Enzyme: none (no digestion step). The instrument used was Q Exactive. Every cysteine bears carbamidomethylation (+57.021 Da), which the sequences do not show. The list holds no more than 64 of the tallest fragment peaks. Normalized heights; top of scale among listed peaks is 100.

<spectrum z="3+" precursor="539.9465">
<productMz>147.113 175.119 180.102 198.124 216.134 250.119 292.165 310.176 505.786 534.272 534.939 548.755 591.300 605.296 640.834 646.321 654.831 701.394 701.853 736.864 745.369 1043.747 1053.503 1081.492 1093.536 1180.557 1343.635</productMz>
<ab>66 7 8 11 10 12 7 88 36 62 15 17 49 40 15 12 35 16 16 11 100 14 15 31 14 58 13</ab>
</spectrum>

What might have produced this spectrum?
KSNYDGSRTSIVYK
Assignment confidence: 99%
Other contenders: none close

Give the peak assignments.
147.11	y1
198.12	b2-H2O
216.13	b2
292.17	y2-H2O
310.18	y2
505.79	y9++
534.27	prec-NH3+++
548.76	b10++
605.30	b11++
646.32	b12-NH3++
654.83	b12++
701.85	y12++
745.37	y13++